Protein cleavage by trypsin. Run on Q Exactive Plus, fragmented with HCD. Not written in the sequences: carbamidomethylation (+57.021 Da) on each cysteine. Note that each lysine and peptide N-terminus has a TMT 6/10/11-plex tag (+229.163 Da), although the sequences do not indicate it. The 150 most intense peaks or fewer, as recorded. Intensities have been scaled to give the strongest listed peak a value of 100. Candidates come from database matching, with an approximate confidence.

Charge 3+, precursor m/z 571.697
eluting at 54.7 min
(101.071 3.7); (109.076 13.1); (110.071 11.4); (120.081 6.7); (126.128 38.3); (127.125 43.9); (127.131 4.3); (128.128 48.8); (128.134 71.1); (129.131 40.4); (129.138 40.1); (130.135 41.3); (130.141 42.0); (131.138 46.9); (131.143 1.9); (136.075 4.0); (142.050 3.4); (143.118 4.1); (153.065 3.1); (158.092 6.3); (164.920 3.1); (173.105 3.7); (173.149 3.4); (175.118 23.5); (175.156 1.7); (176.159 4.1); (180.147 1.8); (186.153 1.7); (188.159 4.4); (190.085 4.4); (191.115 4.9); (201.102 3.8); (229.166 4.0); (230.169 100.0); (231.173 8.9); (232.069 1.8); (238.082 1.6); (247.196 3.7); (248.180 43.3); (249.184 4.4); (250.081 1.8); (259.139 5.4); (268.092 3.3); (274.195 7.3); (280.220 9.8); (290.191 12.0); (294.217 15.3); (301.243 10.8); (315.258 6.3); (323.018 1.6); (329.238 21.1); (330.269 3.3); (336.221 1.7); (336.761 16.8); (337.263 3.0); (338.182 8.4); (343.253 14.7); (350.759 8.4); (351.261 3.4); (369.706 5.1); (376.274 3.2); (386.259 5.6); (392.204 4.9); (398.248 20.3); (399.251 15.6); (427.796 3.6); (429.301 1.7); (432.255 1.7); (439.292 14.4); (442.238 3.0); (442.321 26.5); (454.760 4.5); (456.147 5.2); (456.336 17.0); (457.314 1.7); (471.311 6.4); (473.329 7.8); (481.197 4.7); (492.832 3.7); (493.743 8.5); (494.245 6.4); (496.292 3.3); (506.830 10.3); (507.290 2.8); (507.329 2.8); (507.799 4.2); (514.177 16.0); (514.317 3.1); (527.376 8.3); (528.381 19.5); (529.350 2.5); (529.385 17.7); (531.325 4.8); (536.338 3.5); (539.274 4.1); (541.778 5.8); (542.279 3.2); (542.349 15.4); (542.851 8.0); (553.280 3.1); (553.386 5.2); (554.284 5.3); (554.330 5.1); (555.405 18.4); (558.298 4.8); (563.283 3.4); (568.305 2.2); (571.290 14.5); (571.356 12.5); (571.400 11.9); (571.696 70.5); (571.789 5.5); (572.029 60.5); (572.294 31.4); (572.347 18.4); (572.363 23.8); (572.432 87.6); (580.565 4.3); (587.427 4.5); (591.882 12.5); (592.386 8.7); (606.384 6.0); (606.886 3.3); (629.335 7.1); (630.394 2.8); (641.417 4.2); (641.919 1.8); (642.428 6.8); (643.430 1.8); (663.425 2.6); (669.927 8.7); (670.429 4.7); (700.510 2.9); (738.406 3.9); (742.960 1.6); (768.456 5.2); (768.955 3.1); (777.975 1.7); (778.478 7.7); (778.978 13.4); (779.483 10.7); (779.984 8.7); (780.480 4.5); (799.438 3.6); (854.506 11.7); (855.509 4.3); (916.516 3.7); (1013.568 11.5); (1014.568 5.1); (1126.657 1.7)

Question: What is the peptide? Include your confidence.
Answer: KLPGSAAVVGVTR
Certainty: firm

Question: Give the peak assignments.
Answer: reporter ion (126.128), reporter ion (127.125), reporter ion (127.131), reporter ion (128.128), reporter ion (128.134), reporter ion (129.131), reporter ion (129.138), reporter ion (130.135), reporter ion (130.141), reporter ion (131.138), reporter ion (131.143), y1-NH3 (158.092), y1 (175.118), cleaved tag (230.169), cleaved tag isotope (231.173), y2-NH3 (259.139), b1^2 (294.217), b2^2 (350.759), b2^2 isotope (351.261), b4^2 (427.796), y4 (432.255), b5^2 (471.311), b6^2 (506.830), y11^2 (507.290), b6^2 isotope (507.329), y5 (531.325), b7^2 (542.349), b7^2 isotope (542.851), prec^3 (571.696), prec^3 isotope (572.029), prec^3 2nd isotope (572.363), b1 (587.427), b8^2 (591.882), b8^2 isotope (592.386), y6 (630.394), b9^2 (641.417), b9^2 isotope (641.919), b10^2 (669.927), b10^2 isotope (670.429), b2 (700.510), y10 (916.516), y11 (1013.568), y11 isotope (1014.568), y12 (1126.657)

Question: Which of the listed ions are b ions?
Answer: b1, b2, b4, b5, b6, b7, b8, b9 and b10.

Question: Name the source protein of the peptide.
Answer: Death-inducer obliterator 1 (Dido1, Q8C9B9), residues 624 to 636.

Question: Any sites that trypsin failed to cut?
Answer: Cleavage did not occur after K1; the total is 1.